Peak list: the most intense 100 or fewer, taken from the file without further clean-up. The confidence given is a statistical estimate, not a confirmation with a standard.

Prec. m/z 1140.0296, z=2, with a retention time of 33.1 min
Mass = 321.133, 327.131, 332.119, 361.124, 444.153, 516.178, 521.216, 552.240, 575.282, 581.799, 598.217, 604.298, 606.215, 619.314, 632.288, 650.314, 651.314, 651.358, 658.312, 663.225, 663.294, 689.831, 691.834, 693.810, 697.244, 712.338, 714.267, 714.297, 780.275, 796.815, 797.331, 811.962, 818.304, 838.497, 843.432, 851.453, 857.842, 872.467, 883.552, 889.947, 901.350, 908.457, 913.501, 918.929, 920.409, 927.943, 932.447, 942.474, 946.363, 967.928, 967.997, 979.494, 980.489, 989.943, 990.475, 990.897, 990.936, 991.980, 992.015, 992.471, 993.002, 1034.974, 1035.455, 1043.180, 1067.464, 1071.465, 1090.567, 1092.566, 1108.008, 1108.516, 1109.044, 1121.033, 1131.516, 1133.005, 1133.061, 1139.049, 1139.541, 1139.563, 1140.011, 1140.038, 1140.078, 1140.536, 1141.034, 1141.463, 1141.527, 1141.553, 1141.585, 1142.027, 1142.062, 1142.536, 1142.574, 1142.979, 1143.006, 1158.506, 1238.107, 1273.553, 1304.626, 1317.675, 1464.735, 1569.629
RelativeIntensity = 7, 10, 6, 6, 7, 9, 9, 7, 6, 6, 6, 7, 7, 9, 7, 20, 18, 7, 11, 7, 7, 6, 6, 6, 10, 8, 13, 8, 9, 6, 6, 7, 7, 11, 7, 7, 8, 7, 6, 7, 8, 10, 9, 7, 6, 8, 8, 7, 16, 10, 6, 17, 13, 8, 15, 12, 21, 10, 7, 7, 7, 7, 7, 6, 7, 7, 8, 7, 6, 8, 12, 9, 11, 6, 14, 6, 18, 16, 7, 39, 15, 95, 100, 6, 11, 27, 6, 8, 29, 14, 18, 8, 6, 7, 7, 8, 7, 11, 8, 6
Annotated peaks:
m/z 332.119: b3-H2O
m/z 650.314: y5
m/z 651.314: y5 M+1
m/z 697.244: b6-NH3
m/z 714.267: b6
m/z 908.457: y15++
m/z 1131.516: p-NH3++
m/z 1317.675: y11
m/z 1464.735: y12
Proposed sequence: YEGNSYTFIDPTQLPYNEK
Assignment confidence: 90%
Explained intensity: 9%
From protein: Macrophage colony-stimulating factor 1 receptor (Csf1r, P09581)
Taxon: Mus musculus

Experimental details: The sample derives from Mus musculus. The study asks how macrophage metabolism and proteome are reprogrammed in two mouse models of beta-globin disorders: Berkeley sickle cell mice (Berk-ss) and beta-thalassemia mice (Hbbth3/+). Both are compared with background C57BL6/J mice. Spleen macrophages, liver macrophages and peripheral blood mononuclear cells were profiled by metabolomics and proteomics. The sample: material: spleen macrophages; health: beta-thalassemia; genotype: Hbbth3/+ (heterozygous beta1/beta2 globin deletion). Peptides were generated by digestion with trypsin. MS instrument: timsTOF Pro 2.